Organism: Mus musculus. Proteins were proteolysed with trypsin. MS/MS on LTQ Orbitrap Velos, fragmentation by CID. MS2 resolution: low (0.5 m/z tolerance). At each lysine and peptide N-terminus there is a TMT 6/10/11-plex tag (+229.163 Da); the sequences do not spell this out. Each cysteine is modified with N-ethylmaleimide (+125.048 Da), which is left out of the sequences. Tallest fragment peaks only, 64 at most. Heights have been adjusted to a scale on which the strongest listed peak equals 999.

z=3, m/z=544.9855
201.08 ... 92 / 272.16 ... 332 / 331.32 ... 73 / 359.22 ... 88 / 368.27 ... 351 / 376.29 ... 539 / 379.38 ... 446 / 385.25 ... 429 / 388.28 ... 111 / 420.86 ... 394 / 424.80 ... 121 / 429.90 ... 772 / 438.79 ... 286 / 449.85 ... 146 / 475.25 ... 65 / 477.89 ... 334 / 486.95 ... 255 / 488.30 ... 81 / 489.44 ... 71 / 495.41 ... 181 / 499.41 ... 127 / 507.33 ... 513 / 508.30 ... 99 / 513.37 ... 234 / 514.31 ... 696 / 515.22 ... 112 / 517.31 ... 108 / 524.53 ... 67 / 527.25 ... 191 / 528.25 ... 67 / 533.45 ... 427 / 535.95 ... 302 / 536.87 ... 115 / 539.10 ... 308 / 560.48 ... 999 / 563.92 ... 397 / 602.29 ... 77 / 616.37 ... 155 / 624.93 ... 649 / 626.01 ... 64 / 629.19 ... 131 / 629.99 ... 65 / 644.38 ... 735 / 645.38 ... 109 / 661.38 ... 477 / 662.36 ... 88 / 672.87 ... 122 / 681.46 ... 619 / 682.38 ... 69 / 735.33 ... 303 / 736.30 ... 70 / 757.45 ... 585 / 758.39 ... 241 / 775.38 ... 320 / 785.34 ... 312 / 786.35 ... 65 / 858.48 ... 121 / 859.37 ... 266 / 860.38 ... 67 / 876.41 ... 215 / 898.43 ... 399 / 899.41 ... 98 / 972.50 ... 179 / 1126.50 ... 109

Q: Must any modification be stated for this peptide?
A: Negative.

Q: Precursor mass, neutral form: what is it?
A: Neutral mass = 3 × (m/z − 1.00728) = 1631.935 Da.

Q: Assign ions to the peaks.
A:
  272.16 y2 +PR
  385.25 y3 +L
  514.31 y4 +E
  661.38 y5 +F
  331.32 y5^2
  775.38 y6 +N
  388.28 y6^2
  876.41 y7 +T
  438.79 y7^2
  513.37 b3 +VAI
  644.38 b4 +M
  757.45 b5 +I
  858.48 b6 +T
  429.90 b6^2
  486.95 b7^2 +N
  560.48 b8^2 +F
  624.93 b9^2 +E
  681.46 b10^2 +L
  420.86 b6-18^2
  477.89 b7-18^2
  495.41 y8^2 or b3-18
  972.50 b7 or y8-17
  539.10 precursor-18^3
  515.22 y4 13C
  645.38 b4 13C
  662.36 y5 13C
  758.39 b5 13C

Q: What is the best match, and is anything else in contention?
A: VAIMITNFELPR (confidence 99%)

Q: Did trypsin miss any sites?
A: The peptide contains none.

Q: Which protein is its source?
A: Anoctamin-6 (Ano6, Q6P9J9), residues 531 to 542.

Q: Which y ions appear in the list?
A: y2, y3, y4, y5, y6 and y7.

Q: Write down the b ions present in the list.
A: b3, b4, b5, b6, b7, b8, b9 and b10.